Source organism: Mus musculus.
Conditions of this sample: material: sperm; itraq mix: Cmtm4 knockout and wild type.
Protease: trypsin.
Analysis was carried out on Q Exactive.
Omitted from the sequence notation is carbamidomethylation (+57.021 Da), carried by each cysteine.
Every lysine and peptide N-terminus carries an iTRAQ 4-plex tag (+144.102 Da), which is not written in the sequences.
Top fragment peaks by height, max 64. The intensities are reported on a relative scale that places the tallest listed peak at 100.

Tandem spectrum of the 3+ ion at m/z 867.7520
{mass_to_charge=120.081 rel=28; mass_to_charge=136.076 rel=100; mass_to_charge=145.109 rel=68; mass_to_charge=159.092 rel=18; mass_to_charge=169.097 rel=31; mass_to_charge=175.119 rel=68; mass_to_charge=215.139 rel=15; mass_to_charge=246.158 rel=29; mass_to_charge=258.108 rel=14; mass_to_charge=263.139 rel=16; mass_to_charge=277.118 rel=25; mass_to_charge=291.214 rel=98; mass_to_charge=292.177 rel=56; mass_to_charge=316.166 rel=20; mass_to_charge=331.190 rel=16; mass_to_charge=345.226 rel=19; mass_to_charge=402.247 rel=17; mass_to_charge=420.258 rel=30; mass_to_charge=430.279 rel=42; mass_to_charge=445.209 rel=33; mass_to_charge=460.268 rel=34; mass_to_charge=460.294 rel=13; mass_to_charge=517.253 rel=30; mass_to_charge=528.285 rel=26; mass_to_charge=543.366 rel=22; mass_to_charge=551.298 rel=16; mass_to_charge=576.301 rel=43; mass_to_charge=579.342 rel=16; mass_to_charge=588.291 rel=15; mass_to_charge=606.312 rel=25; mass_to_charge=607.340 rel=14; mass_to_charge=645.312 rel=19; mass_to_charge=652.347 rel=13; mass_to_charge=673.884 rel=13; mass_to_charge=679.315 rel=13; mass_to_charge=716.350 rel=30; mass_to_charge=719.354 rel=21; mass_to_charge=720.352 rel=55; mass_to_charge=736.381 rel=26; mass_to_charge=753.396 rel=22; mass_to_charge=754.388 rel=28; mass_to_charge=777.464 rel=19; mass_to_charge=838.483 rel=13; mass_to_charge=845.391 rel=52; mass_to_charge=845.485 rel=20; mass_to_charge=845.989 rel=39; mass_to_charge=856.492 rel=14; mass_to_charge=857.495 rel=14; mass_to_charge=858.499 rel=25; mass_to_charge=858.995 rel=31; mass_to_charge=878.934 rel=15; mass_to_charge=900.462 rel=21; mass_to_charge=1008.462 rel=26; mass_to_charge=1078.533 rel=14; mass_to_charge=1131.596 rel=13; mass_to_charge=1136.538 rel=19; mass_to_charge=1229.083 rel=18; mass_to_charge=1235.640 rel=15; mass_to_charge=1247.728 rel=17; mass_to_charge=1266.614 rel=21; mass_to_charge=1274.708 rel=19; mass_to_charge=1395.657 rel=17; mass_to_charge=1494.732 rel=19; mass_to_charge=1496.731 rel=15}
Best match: unidentified